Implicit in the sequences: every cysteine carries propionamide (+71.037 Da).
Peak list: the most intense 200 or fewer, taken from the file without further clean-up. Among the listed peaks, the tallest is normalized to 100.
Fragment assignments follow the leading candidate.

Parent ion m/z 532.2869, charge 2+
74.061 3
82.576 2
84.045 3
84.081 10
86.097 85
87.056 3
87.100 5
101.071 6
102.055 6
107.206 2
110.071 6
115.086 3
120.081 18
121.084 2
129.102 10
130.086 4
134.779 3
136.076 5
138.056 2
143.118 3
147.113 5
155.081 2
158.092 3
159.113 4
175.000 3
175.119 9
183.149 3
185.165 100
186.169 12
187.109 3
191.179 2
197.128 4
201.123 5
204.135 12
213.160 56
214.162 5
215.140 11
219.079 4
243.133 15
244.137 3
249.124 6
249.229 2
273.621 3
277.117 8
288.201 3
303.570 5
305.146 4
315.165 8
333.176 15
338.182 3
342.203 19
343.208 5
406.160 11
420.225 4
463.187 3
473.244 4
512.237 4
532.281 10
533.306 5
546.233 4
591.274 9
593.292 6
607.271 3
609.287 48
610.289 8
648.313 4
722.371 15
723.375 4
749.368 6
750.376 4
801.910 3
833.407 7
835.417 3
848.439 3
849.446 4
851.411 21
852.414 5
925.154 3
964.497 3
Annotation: 147.113 (y1 +K) | 204.135 (y2 +G) | 333.176 (y3 +E) | 609.287 (y5 +P(ox)Y) | 305.146 (y5(2+)) | 722.371 (y6 +L) | 851.411 (y7 +E) | 964.497 (y8 +L) | 213.160 (b2 +VL) | 342.203 (b3 +E) | 129.102 (y1-18) | 130.086 (y1-17) | 187.109 (y2-17) | 315.165 (y3-18) | 591.274 (y5-18) | 833.407 (y7-18) | 185.165 (a2) | 215.140 (int LE-28) | 243.133 (int LE) | 249.124 (int P(ox)Y-28) | 277.117 (int P(ox)Y) | 406.160 (int P(ox)YE) | 84.045 (imm. E-18) | 84.081 (imm. K-17) | 86.097 (imm. L/I) | 102.055 (imm. E) | 136.076 (imm. Y) | 87.100 (imm. L/I isotope) | 186.169 (a2 isotope) | 214.162 (b2 isotope) | 244.137 (int LE isotope) | 343.208 (b3 isotope) | 610.289 (y5 isotope) | 723.375 (y6 isotope) | 852.414 (y7 isotope)
Call: VLELP(ox)YEGK
Probability: 0.55
Competing matches: n/a
Measured neutral mass: 1062.559 Da

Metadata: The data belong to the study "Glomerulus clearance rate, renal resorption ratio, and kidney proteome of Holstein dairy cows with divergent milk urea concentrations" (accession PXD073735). This one is from Bos taurus. For digestion, trypsin was used. Spectra were acquired on Q Exactive HF.